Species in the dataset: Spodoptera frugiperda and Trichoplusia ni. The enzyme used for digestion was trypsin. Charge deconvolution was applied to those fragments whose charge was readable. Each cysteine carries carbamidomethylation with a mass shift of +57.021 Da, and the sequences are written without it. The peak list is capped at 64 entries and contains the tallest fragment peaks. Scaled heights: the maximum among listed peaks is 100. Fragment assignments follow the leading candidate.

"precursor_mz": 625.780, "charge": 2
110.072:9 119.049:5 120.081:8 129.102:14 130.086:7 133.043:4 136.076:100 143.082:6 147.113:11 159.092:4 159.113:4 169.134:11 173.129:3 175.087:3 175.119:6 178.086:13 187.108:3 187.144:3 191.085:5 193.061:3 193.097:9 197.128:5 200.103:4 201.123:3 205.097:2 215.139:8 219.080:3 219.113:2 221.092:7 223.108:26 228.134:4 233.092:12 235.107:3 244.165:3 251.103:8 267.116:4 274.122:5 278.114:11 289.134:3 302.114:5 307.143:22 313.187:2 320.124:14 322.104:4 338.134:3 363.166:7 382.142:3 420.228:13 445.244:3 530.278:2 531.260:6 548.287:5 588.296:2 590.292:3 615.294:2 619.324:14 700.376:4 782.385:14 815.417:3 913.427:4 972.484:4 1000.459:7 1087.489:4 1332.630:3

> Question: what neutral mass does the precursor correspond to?
The neutral mass is 1249.545 Da, from (m/z − 1.00728) × 2.

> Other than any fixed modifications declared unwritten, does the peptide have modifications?
No, none to report.

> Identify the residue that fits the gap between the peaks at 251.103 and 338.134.
The separation is 87.031, consistent with serine (S) at residue mass 87.032.

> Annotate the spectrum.
ion	m/z
y(1)	147.113
y(2)	307.143
y(3)	420.228
y(4)	548.287
y(5)	619.324
y(6)	782.385
y(7)	913.427
y(8)	1000.459
y(9)	1087.489
b(2)	251.103
b(3)	338.134
y(1)-H2O	129.102
y(1)-NH3	130.086
y(2)-H2O	289.134
y(4)-H2O	530.278
y(4)-NH3	531.260
b(2)-H2O	233.092
b(3)-H2O	320.124
a(2)	223.108
internal SM-CO	191.085
internal AQ	200.103
internal SM	219.080
internal YA	235.107
internal LC	274.122
internal AQL	313.187
internal YAQ	363.166
internal SMY	382.142
Imm-C(cam)	133.043
Imm-Y	136.076

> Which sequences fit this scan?
YSSMYAQLCK (firm)